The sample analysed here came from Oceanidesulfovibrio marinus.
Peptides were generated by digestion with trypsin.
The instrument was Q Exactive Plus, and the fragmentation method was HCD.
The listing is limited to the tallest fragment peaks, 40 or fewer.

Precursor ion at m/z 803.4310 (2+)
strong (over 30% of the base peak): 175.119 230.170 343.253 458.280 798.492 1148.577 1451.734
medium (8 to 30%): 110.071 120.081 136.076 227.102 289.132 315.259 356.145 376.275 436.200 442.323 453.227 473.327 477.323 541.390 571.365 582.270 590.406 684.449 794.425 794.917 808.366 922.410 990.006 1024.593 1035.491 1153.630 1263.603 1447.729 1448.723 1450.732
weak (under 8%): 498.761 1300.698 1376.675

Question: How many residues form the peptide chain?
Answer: Peptide length = 11 residues.

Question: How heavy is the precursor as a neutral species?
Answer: Subtract 1.00728 from the m/z and multiply the result by 2: 1604.847 Da.

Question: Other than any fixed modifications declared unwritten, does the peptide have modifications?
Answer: Modified: yes (a TMT 6/10/11-plex tag on the N-terminus).

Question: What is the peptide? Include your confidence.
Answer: [+229.1629]-LDILNPEEFMR
Est. probability: 99%

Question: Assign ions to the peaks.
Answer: 120.081 = imm(F) | 175.119 = y1 | 227.102 = int. PE | 230.170 = cleaved tag | 289.132 = y2-NH3 | 315.259 = a1 | 343.253 = b1 | 356.145 = int. PEE | 436.200 = y3-NH3 | 453.227 = y3 | 458.280 = b2 | 571.365 = b3 | 582.270 = y4 | 684.449 = b4 | 794.425 = precursor-H2O++ | 794.917 = precursor-NH3++ | 798.492 = b5 | 808.366 = y6 | 922.410 = y7 | 1024.593 = b7 | 1035.491 = y8 | 1148.577 = y9 | 1153.630 = b8 | 1263.603 = y10 | 1300.698 = b9

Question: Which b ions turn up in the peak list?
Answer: b1, b2, b3, b4, b5, b7, b8 and b9.

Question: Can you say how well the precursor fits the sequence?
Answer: The calculated m/z equals 803.4290; accordingly, the error equals +2.4 ppm.